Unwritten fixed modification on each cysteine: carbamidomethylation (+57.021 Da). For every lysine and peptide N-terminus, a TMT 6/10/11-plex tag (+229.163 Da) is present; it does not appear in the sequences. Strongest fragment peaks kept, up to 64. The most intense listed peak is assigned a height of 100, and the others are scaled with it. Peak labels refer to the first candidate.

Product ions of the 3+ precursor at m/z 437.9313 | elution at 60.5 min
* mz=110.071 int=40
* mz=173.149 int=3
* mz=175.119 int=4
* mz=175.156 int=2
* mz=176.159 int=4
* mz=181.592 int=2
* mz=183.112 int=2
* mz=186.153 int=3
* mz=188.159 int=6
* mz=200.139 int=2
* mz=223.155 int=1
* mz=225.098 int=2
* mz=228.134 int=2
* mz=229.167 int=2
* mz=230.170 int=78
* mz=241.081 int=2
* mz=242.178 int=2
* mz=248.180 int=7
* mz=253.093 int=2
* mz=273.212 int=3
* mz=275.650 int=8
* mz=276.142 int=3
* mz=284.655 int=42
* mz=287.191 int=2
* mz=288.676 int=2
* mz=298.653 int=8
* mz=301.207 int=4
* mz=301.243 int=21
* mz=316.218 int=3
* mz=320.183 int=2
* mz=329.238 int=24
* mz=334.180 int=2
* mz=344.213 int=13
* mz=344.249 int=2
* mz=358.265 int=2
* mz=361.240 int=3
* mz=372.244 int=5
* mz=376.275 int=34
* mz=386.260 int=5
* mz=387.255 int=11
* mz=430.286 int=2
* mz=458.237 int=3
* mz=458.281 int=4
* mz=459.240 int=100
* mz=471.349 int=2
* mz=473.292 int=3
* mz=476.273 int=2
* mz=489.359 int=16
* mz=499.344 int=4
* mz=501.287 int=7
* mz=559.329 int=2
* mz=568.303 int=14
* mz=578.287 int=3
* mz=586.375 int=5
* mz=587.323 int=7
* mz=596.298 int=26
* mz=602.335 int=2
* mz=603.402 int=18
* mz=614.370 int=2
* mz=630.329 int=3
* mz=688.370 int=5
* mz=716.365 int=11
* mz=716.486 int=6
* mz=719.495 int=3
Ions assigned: 376.275 (y1), 489.359 (y2), 603.402 (y3), 716.486 (y4), 344.213 (b1), 459.240 (b2), 596.298 (b3), 298.653 (b3(2+)), 358.265 (y1-18), 471.349 (y2-18), 586.375 (y3-17), 476.273 (y6-17(2+)), 578.287 (b3-18), 316.218 (a1), 568.303 (a3), 200.139 (internal-IN-28), 225.098 (internal-DH-28), 228.134 (internal-IN), 253.093 (internal-DH), 110.071 (imm. H), 230.170 (intact tag)
Possible identities: {"NDHINLK": "near certain"}
Modified residues: only the fixed ones; Theoretical neutral mass: 1310.7712 Da; Precursor mass error: +0.6 ppm; Bonds covered: 6 of 6; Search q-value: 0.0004; Precursor neutral mass: 1310.772 Da; Order taken from the database: none

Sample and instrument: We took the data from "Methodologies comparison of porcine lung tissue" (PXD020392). The sample analysed here came from Sus scrofa domesticus. Recorded for this sample: material: lung tissue; tmt mix: control and hydrogen sulfide inhalation lung samples; fraction: fraction 4. The proteins had been digested by trypsin. For these measurements the instrument was Orbitrap Fusion Lumos and fragmentation was done by HCD.